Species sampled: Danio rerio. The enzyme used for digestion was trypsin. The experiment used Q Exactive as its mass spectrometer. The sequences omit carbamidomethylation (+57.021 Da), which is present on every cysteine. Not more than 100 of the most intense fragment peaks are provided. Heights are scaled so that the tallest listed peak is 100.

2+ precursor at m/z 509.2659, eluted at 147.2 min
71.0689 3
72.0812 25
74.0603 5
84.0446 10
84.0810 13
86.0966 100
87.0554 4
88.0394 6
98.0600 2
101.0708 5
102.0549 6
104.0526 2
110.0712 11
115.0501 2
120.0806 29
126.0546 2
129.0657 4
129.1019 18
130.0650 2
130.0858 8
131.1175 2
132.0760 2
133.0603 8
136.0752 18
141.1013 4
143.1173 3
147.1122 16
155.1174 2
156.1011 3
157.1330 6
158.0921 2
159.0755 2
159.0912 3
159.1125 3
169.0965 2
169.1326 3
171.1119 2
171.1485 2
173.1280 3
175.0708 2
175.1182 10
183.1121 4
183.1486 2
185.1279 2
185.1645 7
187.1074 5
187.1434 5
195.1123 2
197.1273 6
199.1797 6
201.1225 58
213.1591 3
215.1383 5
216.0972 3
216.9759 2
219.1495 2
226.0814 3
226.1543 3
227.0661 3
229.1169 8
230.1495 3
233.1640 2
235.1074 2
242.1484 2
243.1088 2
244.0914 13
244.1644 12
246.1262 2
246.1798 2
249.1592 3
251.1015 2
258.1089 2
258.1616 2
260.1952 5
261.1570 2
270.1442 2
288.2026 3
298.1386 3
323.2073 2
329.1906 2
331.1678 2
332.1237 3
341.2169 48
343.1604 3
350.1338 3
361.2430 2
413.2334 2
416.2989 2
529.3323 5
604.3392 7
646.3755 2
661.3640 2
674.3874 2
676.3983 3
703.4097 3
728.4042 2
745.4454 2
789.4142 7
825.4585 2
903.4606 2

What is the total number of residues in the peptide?
Number of residues: 9.

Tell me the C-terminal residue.
K = lysine.

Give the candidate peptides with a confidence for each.
* DIDSFVPPK 0.98

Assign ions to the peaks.
147.1122 -> y1+ +K; 244.1644 -> y2+ +P; 341.2169 -> y3+ +P; 674.3874 -> y6+ +SFV; 789.4142 -> y7+ +D; 229.1169 -> b2+ +DI; 129.1019 -> y1-H2O+; 130.0858 -> y1-NH3+; 226.1543 -> y2-H2O+; 323.2073 -> y3-H2O+; 88.0394 -> a1+; 201.1225 -> a2+; 169.1326 -> VP-CO internal; 195.1123 -> PP internal; 197.1273 -> VP internal; 235.1074 -> SF internal; 332.1237 -> DSF-H2O internal; 350.1338 -> DSF internal; 72.0812 -> immonium V; 84.0810 -> immonium K-NH3; 86.0966 -> immonium L/I; 120.0806 -> immonium F

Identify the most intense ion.
That peak, m/z 86.0966, is immonium L/I: the immonium ion of leucine or isoleucine.

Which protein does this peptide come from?
Acetyltransferase component of pyruvate dehydrogenase complex (dlat, Q804C3), residues 386 to 394.

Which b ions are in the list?
b2.

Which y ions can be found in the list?
y1, y2, y3, y6 and y7.